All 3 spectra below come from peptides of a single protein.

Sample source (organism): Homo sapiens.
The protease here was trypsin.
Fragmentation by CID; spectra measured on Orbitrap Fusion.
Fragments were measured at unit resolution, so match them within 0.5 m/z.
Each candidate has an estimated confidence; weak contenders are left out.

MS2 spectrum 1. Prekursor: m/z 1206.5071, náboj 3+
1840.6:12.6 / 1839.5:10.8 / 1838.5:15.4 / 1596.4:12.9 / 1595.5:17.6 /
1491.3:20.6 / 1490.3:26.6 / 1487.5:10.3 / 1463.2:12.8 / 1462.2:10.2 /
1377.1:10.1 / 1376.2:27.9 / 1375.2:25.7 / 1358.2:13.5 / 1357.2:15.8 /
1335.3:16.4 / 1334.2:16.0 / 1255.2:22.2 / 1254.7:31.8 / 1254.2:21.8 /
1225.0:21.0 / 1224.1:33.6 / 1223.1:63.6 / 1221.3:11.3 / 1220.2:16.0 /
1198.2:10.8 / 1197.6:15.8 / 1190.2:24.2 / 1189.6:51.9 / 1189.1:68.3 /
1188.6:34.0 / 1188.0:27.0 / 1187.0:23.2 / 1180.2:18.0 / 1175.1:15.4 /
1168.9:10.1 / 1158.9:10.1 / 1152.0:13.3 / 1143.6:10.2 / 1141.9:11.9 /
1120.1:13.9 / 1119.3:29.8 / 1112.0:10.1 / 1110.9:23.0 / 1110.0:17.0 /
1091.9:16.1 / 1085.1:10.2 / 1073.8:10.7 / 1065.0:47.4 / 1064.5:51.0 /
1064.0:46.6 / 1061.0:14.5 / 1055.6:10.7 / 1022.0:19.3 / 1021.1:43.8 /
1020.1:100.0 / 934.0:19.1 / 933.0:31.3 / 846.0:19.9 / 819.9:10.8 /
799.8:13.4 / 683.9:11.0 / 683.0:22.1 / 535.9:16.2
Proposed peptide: C[Carbamidomethyl]EDIDEC[Carbamidomethyl]STIPGIC[Carbamidomethyl]EGGEC[Carbamidomethyl]TNTVSSYFC[Carbamidomethyl]K[TMT6plex]
Estimated confidence: very strong
Alternatives: none close
Peak annotations: y2 535.9; y3 683.0; y3 13C 683.9; y4 846.0; y5 933.0; y5 13C 934.0; y6 1020.1; y6 13C 1021.1; y16^2+ 1064.5; b19^2+ or b9-H2O 1091.9; b9 1110.0; y7 1119.3; y7 13C 1120.1; y19^2+ 1197.6; y8 1220.2; y8 13C 1221.3; b10 1223.1; b10 13C 1224.1; y20^2+ 1254.7; y9 1334.2; y9 13C 1335.3; a13 1462.2; b13 1490.3; b13 13C 1491.3; y11 1595.5; y11 13C 1596.4; y14 1838.5; y14 13C 1839.5

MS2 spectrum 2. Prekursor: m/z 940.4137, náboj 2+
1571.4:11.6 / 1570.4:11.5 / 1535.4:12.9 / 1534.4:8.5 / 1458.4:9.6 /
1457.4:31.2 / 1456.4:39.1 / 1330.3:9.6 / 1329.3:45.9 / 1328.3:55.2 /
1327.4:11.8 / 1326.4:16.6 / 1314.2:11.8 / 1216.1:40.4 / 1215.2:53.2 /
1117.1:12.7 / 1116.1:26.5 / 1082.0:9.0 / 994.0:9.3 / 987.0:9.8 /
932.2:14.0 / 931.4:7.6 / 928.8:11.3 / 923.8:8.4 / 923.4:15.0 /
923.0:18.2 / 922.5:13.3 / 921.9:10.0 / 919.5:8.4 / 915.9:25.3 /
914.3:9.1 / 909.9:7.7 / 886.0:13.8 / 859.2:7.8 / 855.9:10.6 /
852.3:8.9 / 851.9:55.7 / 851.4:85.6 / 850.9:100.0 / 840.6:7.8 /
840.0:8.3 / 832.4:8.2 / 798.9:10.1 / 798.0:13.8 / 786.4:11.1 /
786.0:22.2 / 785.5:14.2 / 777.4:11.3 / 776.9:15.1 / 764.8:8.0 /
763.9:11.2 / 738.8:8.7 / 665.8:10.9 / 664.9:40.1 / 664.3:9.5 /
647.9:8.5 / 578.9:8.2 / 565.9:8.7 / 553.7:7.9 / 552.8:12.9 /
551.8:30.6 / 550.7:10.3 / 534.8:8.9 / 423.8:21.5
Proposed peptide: [TMT6plex]-EGYC[Carbamidomethyl]FTEVLQNMC[Carbamidomethyl]
Estimated confidence: very strong
Alternatives: none close
Peak annotations: y3 423.8; y4-NH3 534.8; y4 551.8; y4 13C 552.8; b3 578.9; y5-NH3 647.9; y5 664.9; y5 13C 665.8; y6 763.9; b5 886.0; b6 987.0; y8 994.0; b7 1116.1; b7 13C 1117.1; b8 1215.2; b8 13C 1216.1; b9 1328.3; b9 13C 1329.3; b10 1456.4; b10 13C 1457.4; b11 1570.4; b11 13C 1571.4

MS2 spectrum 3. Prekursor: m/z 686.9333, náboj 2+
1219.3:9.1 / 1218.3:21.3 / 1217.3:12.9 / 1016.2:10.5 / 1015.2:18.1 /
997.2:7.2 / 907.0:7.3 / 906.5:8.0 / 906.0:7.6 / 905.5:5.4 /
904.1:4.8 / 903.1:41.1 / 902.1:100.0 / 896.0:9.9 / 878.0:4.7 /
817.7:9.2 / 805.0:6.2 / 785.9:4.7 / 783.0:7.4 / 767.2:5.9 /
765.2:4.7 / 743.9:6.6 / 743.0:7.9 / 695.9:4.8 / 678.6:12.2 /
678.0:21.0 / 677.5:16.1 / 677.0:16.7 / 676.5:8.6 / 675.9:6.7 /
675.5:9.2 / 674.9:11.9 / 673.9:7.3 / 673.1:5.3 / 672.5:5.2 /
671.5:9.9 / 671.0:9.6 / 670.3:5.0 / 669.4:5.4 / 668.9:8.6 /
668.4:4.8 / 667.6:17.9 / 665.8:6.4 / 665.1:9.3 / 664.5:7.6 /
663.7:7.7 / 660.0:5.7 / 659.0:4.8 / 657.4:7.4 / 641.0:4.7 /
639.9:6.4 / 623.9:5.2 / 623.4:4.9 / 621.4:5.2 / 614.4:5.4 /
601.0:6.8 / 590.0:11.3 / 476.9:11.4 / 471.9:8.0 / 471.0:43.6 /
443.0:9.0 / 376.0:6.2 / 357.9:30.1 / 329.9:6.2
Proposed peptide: [TMT6plex]-QLPQSITK[TMT6plex]
Estimated confidence: very strong
Alternatives: none close
Peak annotations: b1 357.9; y1 376.0; a2 443.0; b2 471.0; b2 13C 471.9; y2 476.9; y3 590.0; y4-H2O 659.0; y4-NH3 660.0; y4 677.0; precursor-H2O^2+ 677.5; b4 695.9; b5-H2O 765.2; b5 783.0; y5 805.0; b6 896.0; y6 902.1; y6 13C 903.1; y7 1015.2; y7 13C 1016.2

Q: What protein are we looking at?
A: Fibrillin-1 (FBN1, P35555).